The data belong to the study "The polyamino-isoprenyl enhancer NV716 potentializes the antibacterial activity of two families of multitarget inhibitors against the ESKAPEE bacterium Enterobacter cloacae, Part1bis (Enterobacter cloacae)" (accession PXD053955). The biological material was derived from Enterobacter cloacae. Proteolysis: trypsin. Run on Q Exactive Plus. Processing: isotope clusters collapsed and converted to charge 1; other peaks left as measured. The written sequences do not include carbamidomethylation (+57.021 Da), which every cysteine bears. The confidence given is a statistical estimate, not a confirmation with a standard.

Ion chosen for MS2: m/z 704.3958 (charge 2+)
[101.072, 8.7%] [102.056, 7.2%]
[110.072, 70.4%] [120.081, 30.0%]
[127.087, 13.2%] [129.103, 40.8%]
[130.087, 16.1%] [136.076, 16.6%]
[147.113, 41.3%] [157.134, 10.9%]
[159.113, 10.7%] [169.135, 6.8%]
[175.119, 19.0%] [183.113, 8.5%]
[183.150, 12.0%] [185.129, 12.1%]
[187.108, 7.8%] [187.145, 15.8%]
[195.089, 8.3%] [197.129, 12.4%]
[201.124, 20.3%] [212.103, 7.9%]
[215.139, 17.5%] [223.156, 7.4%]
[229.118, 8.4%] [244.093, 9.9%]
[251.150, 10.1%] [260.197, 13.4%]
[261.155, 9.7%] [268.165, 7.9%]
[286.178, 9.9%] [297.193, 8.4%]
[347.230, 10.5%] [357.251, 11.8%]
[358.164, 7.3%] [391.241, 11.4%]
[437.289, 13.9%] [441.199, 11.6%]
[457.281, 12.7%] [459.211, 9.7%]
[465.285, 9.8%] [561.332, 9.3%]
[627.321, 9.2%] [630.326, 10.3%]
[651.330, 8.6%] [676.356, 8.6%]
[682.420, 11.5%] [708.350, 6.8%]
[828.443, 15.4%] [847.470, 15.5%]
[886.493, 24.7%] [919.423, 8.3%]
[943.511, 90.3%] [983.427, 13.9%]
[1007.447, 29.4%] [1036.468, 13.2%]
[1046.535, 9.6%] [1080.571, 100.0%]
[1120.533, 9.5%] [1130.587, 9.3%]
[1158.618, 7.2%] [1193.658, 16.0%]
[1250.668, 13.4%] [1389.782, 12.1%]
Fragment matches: 147.11 [y1 +K], 260.20 [y2 +L], 561.33 [y5 +EAT], 676.36 [y6 +D], 886.49 [y8 +PL], 943.51 [y9 +G], 1080.57 [y10 +H], 1193.66 [y11 +L], 215.14 [b2 +IT], 465.29 [b4 +LH], 847.47 [b8], 129.10 [y1-H2O], 130.09 [y1-NH3], 197.13 [b2-H2O], 1130.59 [b11-H2O], 187.15 [a2], 437.29 [a4], 195.09 [internal HG], 201.12 [internal LD-CO], 223.16 [internal LH-CO], 229.12 [internal LD], 251.15 [internal LH], 268.17 [internal GPL], 286.18 [internal ATL], 358.16 [internal LDE], 102.06 [immonium E], 110.07 [immonium H]
Sequence: ITLHGPLDEATLK
Assignment confidence: 0.50
Not ruled out: LTLHGPLDEATLK - 0.50
Neutral mass: 1406.777 Da